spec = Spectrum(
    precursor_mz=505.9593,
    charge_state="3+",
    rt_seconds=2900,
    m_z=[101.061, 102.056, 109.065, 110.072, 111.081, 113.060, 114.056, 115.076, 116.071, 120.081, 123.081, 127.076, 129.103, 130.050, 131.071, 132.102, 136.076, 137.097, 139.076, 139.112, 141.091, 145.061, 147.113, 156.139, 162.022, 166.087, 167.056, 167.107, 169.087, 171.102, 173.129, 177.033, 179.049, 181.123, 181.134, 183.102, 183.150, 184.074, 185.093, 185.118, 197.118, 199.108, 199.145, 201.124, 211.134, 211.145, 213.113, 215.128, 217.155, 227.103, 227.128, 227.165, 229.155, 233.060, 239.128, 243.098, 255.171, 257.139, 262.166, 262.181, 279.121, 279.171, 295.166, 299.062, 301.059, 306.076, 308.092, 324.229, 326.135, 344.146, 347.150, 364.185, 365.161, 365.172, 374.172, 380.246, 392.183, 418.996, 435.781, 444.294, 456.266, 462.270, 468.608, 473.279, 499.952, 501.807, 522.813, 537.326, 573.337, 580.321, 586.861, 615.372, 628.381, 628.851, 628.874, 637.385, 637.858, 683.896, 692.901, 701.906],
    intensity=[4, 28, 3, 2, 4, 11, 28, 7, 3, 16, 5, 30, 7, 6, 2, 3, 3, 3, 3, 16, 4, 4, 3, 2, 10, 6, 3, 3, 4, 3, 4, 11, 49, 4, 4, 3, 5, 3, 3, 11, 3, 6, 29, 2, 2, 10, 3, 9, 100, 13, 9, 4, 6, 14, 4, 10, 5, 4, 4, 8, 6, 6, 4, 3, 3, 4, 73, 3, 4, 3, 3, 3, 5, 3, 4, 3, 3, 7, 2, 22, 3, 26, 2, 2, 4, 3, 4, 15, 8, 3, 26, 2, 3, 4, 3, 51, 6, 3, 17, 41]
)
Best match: (ac)-AETVADTRRLITK (confident)
Mods: acetylation on the N-terminus; Elemental formula: C64H114N20O22; Theoretical neutral mass: 1514.8417 Da; Share of listed intensity explained: 29%; Backbone bonds with an ion: 7 of 12; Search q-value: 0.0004; From protein: Sorting nexin-3 (Snx3, O70492); Protein's organism: Mus musculus; Order not fixed by the main ion series: T7-T12
Peak identities: 102.056 = imm(E), 114.056 = b1, 116.071 = y2-NH3²⁺, 129.103 = y1-H2O, 147.113 = y1, 229.155 = y4-NH3²⁺, 243.098 = b2, 326.135 = b3-H2O, 344.146 = b3, 435.781 = y7-NH3²⁺, 444.294 = y7²⁺, 499.952 = prec-H2O³⁺, 501.807 = y8²⁺, 537.326 = y9²⁺, 586.861 = y10²⁺, 628.381 = y11-H2O²⁺, 628.874 = y11-NH3²⁺, 637.385 = y11²⁺, 692.901 = y12-H2O²⁺, 701.906 = y12²⁺

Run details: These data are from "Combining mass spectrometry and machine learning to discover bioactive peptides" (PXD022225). Organism: Mus musculus. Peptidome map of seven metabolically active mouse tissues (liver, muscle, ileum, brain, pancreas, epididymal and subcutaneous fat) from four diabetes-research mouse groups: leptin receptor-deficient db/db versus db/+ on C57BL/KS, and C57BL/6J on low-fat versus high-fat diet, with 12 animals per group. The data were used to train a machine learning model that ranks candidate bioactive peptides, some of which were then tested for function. The peptides went into the measurement without being digested by a protease. Fragmented by HCD.